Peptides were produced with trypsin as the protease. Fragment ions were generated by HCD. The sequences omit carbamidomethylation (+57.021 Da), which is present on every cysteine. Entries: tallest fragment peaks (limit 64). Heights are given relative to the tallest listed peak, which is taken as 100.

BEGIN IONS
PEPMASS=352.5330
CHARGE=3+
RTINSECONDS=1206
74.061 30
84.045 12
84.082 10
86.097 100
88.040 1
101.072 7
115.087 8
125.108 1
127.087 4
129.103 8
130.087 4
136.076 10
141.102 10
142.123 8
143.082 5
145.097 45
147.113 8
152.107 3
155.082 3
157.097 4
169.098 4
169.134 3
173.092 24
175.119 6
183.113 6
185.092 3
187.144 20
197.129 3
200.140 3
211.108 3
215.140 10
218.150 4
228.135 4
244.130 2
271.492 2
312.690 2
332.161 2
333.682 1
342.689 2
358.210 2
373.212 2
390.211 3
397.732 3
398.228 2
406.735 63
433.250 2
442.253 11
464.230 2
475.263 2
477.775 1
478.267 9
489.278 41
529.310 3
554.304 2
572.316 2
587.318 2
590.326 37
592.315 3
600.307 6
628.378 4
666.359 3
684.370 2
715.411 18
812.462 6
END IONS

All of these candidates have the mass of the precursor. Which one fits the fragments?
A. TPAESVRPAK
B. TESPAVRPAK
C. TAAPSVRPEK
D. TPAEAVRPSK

The answer is C. Matched b and y ion counts: 4 for A, 4 for B, 13 for C and 3 for D.

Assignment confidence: secure, 99%
Fragment ions: y1(2+) = 74.061 | E-18 immonium = 84.045 | K-17 immonium = 84.082 | y1-18 = 129.103 | y1-17 = 130.087 | a2 = 145.097 | y1 = 147.113 | b2-18 = 155.082 | b2 = 173.092 | b3 = 244.130 | y7(3+) = 271.492 | b7-17(2+) = 333.682 | y6(2+) = 358.210 | y3 = 373.212 | y7-18(2+) = 397.732 | y7(2+) = 406.735 | y8-18(2+) = 433.250 | y8(2+) = 442.253 | y9(2+) = 477.775 | y4 = 529.310 | y5 = 628.378 | b7-17 = 666.359 | y6 = 715.411 | y7 = 812.462